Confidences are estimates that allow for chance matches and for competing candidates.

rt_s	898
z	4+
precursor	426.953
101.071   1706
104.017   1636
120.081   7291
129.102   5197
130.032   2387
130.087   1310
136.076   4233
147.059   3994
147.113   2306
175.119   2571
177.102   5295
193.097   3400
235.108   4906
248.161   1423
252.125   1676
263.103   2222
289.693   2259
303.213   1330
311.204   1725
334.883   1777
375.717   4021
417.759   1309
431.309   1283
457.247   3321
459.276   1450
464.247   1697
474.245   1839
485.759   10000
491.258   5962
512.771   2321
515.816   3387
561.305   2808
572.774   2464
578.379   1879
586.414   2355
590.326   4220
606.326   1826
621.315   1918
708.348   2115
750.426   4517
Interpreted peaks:
- imm. Q, 101.071
- imm. F, 120.081
- imm. Y, 136.076
- y1, 175.119
- a2, 177.102
- int. DF-CO, 235.108
- int. DF, 263.103
- y4^2, 289.693
- y2, 303.213
- y6^2, 375.717
- y3, 431.309
- y7^2, 457.247
- y8^2, 485.759
- y4, 578.379
- y6, 750.426
Candidates: {"GFQNGGC(pam)GYGDFKKR": 0.70}
Observed mass: 1703.783 Da

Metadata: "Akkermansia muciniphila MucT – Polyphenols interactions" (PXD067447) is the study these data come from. Organism of origin: Akkermansia muciniphila ATCC BAA-835. Sample details: strain: MucT (ATCC BAA-835); material: cells; medium: basal medium; treatment: vehicle control; time: 12 h. Digestion enzyme: trypsin. The instrument in this experiment was Orbitrap Exploris 480; ions were fragmented by HCD.